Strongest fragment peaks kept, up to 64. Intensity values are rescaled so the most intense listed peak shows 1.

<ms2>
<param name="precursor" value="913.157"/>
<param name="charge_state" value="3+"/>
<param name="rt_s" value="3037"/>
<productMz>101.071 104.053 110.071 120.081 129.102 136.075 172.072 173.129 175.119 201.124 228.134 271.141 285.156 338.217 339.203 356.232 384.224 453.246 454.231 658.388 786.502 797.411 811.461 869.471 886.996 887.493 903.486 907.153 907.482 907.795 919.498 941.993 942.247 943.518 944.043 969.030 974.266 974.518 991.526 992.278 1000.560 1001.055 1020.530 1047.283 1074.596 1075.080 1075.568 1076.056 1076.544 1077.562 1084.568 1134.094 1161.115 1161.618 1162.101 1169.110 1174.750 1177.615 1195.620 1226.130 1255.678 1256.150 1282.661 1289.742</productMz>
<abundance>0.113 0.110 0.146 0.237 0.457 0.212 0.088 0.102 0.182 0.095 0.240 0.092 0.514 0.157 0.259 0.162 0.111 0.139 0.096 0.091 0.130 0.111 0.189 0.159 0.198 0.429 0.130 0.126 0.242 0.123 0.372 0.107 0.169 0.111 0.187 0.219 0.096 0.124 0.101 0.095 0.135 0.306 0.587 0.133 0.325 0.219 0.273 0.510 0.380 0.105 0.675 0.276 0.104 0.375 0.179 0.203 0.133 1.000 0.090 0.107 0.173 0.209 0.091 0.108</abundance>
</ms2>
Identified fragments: 101.071 Imm-Q, 120.081 Imm-F, 172.072 internal NG, 173.129 internal VT-CO, 175.119 y1, 201.124 internal VT, 228.134 b2, 271.141 internal NGV, 285.156 b3, 356.232 a4, 384.224 b4, 453.246 b5-H2O, 454.231 b5-NH3, 658.388 y6, 811.461 y14++, 907.153 precursor-H2O+++, 907.482 precursor-NH3+++, 919.498 y16++, 969.030 y17++, 1020.530 y18++, 1075.568 y19-H2O++, 1076.056 y19-NH3++, 1084.568 y19++, 1134.094 y20++, 1169.110 y21-NH3++, 1174.750 y10, 1177.615 y21++, 1255.678 y23++, 1289.742 y11
Peptide candidates:
- LNGVSVQCVTDNAFDFLKKEAALVR (fairly high)
Modified residues: none; Molecular formula: C121H197N33O37S; Theoretical neutral mass: 2736.4269 Da; Matched intensity: 54%; Protein: Putative SAM-dependent methyltransferase (Amuc_1821, B2UN28); Residues: 258-282; Species: Akkermansia muciniphila; Neutral mass: 2736.449 Da; Residues the ladder does not order: L1-N2, T10-D11, N12-F14, F16-K19, E20-V24

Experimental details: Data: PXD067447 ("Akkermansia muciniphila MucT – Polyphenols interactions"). Derived from Akkermansia muciniphila ATCC BAA-835. For digestion, trypsin was used. Instrument: Orbitrap Exploris 480, HCD.